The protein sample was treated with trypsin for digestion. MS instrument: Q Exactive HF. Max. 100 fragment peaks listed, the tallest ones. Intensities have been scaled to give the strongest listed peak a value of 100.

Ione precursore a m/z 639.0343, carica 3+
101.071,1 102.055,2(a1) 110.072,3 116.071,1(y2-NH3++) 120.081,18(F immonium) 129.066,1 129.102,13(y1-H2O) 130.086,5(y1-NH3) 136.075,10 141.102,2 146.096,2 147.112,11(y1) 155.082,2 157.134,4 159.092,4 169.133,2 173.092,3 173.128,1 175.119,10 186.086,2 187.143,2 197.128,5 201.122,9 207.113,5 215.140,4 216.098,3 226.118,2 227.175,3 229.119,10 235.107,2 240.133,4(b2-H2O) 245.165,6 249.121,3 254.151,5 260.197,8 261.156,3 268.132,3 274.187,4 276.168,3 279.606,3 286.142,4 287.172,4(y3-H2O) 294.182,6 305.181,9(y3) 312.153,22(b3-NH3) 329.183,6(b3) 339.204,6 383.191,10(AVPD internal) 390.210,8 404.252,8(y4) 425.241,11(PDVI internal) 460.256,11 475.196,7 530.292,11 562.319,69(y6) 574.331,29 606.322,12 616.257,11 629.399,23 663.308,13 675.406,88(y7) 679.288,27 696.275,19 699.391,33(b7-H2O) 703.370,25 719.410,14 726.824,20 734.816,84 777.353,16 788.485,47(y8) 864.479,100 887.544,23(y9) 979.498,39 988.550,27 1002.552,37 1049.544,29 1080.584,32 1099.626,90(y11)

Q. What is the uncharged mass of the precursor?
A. 1914.081 Da; that is (m/z − 1.00728) times 3.

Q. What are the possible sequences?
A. EKAGFLAVPDVIISAVGTK, confident

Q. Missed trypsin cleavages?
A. Uncut after K2; total 1.

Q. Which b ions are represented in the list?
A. b3.